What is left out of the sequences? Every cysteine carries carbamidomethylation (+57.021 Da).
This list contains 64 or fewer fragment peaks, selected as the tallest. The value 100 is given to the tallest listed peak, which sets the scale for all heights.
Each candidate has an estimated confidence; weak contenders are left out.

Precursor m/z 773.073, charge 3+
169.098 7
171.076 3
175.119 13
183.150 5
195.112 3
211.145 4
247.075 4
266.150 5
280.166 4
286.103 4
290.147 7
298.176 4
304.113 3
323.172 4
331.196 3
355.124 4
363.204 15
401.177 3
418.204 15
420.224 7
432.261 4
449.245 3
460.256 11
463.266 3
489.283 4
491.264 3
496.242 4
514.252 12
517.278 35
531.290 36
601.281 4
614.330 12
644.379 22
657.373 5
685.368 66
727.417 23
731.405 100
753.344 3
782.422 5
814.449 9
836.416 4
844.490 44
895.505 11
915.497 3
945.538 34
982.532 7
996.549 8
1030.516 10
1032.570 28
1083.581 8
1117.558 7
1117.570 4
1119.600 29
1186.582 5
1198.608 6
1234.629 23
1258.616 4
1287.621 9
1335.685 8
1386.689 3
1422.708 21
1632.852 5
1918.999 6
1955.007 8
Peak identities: b2 at 169.098, y1 at 175.119, int(PL-CO) at 183.150, int(PP) at 195.112, int(PL) at 211.145, b3 at 266.150, int(PLS-H2O) at 280.166, int(STD-H2O) at 286.103, y2 at 290.147, int(PLS) at 298.176, int(STD) at 304.113, int(PPGA) at 323.172, b4 at 363.204, y3-NH3 at 401.177, y3 at 418.204, int(PPPGA) at 420.224, a5 at 432.261, b5 at 460.256, int(PLSTD) at 514.252, int(PPPPGA) at 517.278, y4 at 531.290, int(PLSTDS) at 601.281, b7 at 614.330, y5 at 644.379, a8 at 657.373, b8 at 685.368, y6 at 731.405, b9 at 782.422, y7 at 844.490, b10 at 895.505, y8 at 945.538, b11 at 982.532, y9 at 1032.570, b12 at 1083.581, y10 at 1119.600, b13 at 1198.608, y11 at 1234.629, y12 at 1335.685, y13 at 1422.708, y15 at 1632.852, y19 at 1955.007
Peptide candidates:
1) PAPPPPGAPLSTDSSTISLLQDR [near certain]
Molecular formula: C101H165N27O35
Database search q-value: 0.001
Protein: Coiled-coil and C2 domain-containing protein 1-like isoform X1 (LOC113508184, A0A7E5X3I3)
Organism: Trichoplusia ni
Measured neutral mass: 2316.197 Da
Residues whose order the peaks leave open: P1-A2, P6-G7

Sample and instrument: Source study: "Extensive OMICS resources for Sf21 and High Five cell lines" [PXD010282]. The study covers Spodoptera frugiperda and Trichoplusia ni. Conditions of this sample: strain: High Five; material: cells; extract: tryptic peptides, high pH reversed-phase prefractionated; method: MaxQuant Andromeda peak list, HCD FTMS. Digestion: trypsin. Multiply charged fragments may be listed at their singly charged m/z, since the data were charge-deconvoluted.